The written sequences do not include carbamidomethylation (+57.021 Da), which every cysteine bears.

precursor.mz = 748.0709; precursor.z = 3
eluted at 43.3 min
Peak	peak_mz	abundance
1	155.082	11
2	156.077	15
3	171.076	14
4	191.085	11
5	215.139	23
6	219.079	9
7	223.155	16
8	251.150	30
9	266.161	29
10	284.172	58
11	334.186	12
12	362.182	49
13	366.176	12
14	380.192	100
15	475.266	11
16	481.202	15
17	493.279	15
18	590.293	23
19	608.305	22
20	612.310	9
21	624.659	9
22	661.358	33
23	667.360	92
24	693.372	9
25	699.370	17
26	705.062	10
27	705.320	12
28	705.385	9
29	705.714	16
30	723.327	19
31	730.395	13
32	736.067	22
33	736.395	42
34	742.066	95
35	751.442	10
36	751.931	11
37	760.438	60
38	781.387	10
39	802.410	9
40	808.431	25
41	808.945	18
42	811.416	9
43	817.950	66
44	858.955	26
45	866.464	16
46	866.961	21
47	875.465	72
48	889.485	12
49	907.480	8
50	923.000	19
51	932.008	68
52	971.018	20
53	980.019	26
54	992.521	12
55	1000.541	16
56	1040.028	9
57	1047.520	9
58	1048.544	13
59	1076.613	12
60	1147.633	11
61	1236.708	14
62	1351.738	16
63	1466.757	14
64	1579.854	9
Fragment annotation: 155.082 [internal-PG] | 215.139 [a2] | 223.155 [internal-LH-CO] | 251.150 [internal-LH] | 266.161 [y2-H2O] | 284.172 [y2] | 362.182 [b3-H2O] | 366.176 [internal-HLD] | 380.192 [b3] | 475.266 [b4-H2O] | 481.202 [internal-HLDN(deam)] | 493.279 [b4] | 608.305 [b5] | 667.360 [y18³⁺] | 693.372 [y7-H2O] | 705.320 [b6-H2O] | 723.327 [b6] | 742.066 [p-H2O³⁺] | 751.931 [y14-NH3²⁺] | 760.438 [y14²⁺] | 808.431 [y8] | 808.945 [y15-H2O²⁺] | 817.950 [y15²⁺] | 866.464 [y16-H2O²⁺] | 866.961 [y16-NH3²⁺] | 875.465 [y16²⁺] | 889.485 [y9-H2O] | 923.000 [y17-H2O²⁺] | 932.008 [y17²⁺] | 971.018 [b18-H2O²⁺] | 980.019 [b18²⁺] | 1000.541 [y18²⁺] | 1040.028 [b19-NH3²⁺] | 1048.544 [b19²⁺] | 1147.633 [y11-NH3]
Top candidate: ELHLDN(deam)NKLTRVPGGLAEHK
Confidence in the match: highly likely, 90%
Explained intensity: 72%; Organism: Homo sapiens

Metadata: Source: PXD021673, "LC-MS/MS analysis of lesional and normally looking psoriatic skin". Taxon: Homo sapiens. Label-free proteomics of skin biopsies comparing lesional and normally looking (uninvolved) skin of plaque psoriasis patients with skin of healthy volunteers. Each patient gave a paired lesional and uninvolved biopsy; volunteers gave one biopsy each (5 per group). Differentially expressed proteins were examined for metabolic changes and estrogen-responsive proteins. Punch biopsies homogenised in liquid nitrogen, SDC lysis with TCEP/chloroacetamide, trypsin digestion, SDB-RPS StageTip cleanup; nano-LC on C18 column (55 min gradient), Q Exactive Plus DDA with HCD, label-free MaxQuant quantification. Sample details: material: healthy skin; clinical group: healthy volunteer. The protease here was trypsin. Acquired with HCD fragmentation.